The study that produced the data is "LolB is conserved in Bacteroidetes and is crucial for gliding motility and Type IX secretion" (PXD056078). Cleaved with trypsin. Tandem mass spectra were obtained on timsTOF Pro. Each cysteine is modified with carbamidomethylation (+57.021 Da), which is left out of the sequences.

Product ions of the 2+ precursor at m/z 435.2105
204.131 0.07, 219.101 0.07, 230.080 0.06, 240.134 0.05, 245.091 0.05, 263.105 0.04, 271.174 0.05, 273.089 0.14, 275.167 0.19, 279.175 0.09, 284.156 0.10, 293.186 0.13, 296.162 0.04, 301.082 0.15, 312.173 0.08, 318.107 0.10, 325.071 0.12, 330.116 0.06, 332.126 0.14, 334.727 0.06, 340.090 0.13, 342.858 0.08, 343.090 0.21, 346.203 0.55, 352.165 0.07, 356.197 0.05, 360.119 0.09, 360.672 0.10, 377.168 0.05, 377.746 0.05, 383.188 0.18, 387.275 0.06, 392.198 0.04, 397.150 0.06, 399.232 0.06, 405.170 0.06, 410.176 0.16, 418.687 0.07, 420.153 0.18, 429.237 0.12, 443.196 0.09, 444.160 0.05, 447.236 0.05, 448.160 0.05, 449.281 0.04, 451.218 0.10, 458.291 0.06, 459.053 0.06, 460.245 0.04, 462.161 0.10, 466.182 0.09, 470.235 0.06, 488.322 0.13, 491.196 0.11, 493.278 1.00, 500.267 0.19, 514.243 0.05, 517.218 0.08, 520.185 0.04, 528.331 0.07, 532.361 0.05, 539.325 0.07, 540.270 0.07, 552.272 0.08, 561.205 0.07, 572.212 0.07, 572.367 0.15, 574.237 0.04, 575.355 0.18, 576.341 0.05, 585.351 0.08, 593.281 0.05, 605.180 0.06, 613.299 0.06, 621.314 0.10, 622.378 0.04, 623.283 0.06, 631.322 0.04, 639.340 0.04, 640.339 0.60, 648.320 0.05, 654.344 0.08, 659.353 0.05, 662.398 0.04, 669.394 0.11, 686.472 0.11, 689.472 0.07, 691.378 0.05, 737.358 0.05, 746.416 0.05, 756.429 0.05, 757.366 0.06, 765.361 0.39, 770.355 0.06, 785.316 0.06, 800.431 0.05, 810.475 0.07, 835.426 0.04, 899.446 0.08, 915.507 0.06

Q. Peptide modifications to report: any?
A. No, none.

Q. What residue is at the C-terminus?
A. Lysine, written K.

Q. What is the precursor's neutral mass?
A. 868.406 Da, from (m/z − 1.00728) × 2.

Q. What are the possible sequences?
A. NDFFAAGK [99%]

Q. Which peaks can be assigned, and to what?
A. y(2) (204.131); y(3) (275.167); y(4) (346.203); b(3)-NH3 (360.119); y(5) (493.278); y(6) (640.339); y(7)-H2O (737.358)

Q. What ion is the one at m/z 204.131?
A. The signal at m/z 204.131 corresponds to y(2), namely the last 2 residues (GK), charge 1+.

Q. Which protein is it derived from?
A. Chromosome segregation protein (SAMN05444388_105335, A0A1M5PDV7), residues 376 to 383.

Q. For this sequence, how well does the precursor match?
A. Expected m/z 435.2112; deviation -1.7 ppm.